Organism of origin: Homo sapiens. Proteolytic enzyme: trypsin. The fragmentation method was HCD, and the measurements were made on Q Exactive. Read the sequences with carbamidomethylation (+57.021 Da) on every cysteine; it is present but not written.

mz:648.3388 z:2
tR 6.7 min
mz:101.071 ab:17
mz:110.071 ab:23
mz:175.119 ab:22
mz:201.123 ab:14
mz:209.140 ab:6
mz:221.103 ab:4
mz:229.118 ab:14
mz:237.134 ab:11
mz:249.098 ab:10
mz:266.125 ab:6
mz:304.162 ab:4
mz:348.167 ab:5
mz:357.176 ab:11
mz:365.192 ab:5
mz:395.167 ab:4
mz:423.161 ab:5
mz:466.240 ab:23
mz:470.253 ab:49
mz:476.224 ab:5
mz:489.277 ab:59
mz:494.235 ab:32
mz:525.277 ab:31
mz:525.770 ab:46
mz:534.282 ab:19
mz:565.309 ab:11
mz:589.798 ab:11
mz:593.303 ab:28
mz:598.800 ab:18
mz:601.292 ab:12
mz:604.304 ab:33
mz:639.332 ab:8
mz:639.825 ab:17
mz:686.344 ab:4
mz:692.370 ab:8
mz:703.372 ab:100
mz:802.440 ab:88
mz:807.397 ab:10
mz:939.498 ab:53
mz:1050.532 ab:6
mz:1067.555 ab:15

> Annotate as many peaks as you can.
y1 +R = 175.12, y2 +E = 304.16, y4 +GK = 489.28, y5 +D = 604.30, y6 +V = 703.37, y7 +V = 802.44, y8 +H = 939.50, y8²⁺ = 470.25, y9 +Q = 1067.56, y9²⁺ = 534.28, y10²⁺ +E = 598.80, b2 +VE = 229.12, b3 +Q = 357.18, b4 +H = 494.24, b5 +V = 593.30, b6 +V = 692.37, b7 +D = 807.40, y6-NH3 = 686.34, y9-NH3 = 1050.53, y9-H2O²⁺ = 525.28, y9-NH3²⁺ = 525.77, y10-H2O²⁺ = 589.80, b4-H2O = 476.22, a2 = 201.12, a4 = 466.24, a5 = 565.31, precursor-H2O²⁺ = 639.33, precursor-NH3²⁺ = 639.83, internal HV-CO = 209.14, internal HV = 237.13, internal QH = 266.13, internal QHV = 365.19, internal EQH = 395.17, imm Q = 101.07, imm H = 110.07

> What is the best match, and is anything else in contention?
VEQHVVDGKER
P(correct): 99%